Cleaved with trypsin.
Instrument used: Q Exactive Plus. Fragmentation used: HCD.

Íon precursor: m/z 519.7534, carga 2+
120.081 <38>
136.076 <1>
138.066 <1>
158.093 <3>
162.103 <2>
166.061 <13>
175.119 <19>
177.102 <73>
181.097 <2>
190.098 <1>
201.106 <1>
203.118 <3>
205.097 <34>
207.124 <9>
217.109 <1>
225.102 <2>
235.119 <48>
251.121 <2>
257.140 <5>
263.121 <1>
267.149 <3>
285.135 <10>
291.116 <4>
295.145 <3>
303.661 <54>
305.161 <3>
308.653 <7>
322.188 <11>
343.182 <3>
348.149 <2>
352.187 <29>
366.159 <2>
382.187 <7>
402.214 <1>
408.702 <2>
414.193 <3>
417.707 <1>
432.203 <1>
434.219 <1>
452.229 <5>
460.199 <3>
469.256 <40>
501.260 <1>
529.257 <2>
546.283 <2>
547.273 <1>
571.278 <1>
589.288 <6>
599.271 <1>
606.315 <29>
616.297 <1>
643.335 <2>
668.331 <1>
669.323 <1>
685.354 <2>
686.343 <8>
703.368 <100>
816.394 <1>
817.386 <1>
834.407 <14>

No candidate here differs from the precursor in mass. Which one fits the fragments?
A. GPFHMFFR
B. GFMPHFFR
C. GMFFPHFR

Final answer: B, GFMPHFFR. Compare the matched b and y ions: 3 for A, 10 for B and 4 for C.

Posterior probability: 99%
Labelled peaks:
175.119	y1
322.188	y2
469.256	y3
606.315	y4
303.661	y4²⁺
703.368	y5
352.187	y5²⁺
834.407	y6
417.707	y6²⁺
205.097	b2
158.093	y1-NH3
305.161	y2-NH3
452.229	y3-NH3
589.288	y4-NH3
295.145	y4-NH3²⁺
686.343	y5-NH3
817.386	y6-NH3
177.102	a2
207.124	internal PH-CO
235.119	internal PH
257.140	internal HF-CO
285.135	internal HF
366.159	internal MPH
382.187	internal PHF
432.203	internal HFF
529.257	internal PHFF
120.081	imm. F